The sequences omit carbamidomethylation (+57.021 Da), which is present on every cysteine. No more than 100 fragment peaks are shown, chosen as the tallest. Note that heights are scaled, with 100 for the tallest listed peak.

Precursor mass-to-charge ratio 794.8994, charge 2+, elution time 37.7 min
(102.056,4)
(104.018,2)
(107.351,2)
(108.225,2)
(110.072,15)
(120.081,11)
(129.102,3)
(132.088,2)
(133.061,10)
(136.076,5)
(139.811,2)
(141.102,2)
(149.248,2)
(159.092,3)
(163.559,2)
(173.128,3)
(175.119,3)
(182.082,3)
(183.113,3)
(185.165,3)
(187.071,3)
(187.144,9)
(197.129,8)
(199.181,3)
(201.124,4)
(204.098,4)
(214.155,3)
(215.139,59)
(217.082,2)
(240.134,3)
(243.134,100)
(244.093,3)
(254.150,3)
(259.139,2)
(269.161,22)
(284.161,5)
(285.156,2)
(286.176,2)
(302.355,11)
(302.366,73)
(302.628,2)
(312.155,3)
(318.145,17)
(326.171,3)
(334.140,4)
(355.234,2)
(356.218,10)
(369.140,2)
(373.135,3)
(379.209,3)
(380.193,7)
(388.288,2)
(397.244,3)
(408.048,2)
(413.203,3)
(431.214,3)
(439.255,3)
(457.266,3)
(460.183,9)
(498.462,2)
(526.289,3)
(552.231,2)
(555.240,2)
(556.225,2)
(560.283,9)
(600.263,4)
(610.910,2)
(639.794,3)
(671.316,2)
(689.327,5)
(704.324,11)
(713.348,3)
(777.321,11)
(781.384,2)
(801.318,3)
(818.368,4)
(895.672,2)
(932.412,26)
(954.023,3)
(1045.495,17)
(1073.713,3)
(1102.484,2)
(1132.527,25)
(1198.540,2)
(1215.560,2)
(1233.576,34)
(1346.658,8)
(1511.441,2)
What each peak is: immonium E (102.056), immonium H (110.072), immonium Y (136.076), internal SL-CO (173.128), internal SL-H2O (183.113), internal SL (201.124), a(2)+ (215.139), b(2)+ (243.134), internal NE (244.093), y(2)+ (269.161), b(3)+ (356.218), internal NEE (373.135), y(3)-H2O+ (379.209), y(3)-NH3+ (380.193), internal EITS (431.214), b(4)-H2O+ (439.255), b(4)+ (457.266), b(5)-H2O+ (526.289), y(4)+ (560.283), y(5)-H2O+ (671.316), y(5)+ (689.327), y(6)+ (818.368), y(7)+ (932.412), y(8)+ (1045.495), y(9)+ (1132.527), y(10)-H2O+ (1215.560), y(10)+ (1233.576), y(11)+ (1346.658)
Putative peptide: LEITSLNEEYQHL (0.99)
Elemental formula: C70H109N17O25; Error: +3.9 ppm; Bonds covered: 9 of 12; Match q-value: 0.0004; Protein match: Signal peptide peptidase SppA (Protease IV) (lpg0855, Q5ZX77); Specificity: one end was not made by the enzyme

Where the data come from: This one is from Legionella pneumophila. Proteins were cut into peptides with trypsin. The peptide ions were fragmented by HCD; the mass spectrometer was Q Exactive.